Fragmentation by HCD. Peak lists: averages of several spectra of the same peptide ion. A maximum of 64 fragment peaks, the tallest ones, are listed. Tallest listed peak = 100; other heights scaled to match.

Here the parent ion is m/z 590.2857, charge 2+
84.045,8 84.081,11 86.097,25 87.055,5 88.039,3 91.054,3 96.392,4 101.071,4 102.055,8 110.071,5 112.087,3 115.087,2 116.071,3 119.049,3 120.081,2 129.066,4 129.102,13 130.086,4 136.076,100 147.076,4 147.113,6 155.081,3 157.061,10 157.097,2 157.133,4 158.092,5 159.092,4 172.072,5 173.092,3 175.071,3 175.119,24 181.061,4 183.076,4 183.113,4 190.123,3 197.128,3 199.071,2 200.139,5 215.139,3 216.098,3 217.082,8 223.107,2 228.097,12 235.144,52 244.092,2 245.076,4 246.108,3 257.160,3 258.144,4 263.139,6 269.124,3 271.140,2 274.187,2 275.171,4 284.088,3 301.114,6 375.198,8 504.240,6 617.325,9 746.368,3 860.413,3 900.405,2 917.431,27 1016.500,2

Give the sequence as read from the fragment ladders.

Precursor: m/z 590.2857; charge: 2+; neutral mass: 1178.557 Da.

Stepping through the y ions from the C-terminus, beginning from water plus a proton (19.018):
y1 175.119: +156.101 = R
y3 375.198: +200.079 = maybe A + E, or C + P; order not shown
y4 504.240: +129.042 = E
y5 617.325: +113.085 = L/I
y6 746.368: +129.043 = E
y7 860.413: +114.045 = N
y8 917.431: +57.018 = G
y9 1016.500: +99.069 = V
From: last y ion; to: whole peptide (MH+); difference: 163.06 = Y

What the steps support is YVGNELE{200.079}R; they leave the rest open. Leu and Ile weigh the same, so both are written L.

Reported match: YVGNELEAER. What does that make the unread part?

The gap of 200.079 is AE, calculated 200.080.
Peptide mass: 1178.557 Da (calculated).

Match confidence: 99%
Fragment ions:
  84.045 immonium E-H2O
  86.097 immonium L/I
  87.055 immonium N
  102.055 immonium E
  112.087 immonium R-NH3
  129.102 internal VG-CO
  136.076 immonium Y
  157.097 internal VG
  158.092 y1-NH3
  172.072 internal GN
  175.119 y1
  216.098 internal NE-CO
  235.144 a2
  244.092 internal NE
  263.139 b2
  271.140 internal VGN
  301.114 internal GNE
  375.198 y3
  504.240 y4
  617.325 y5
  746.368 y6
  860.413 y7
  900.405 y8-NH3
  917.431 y8
  1016.500 y9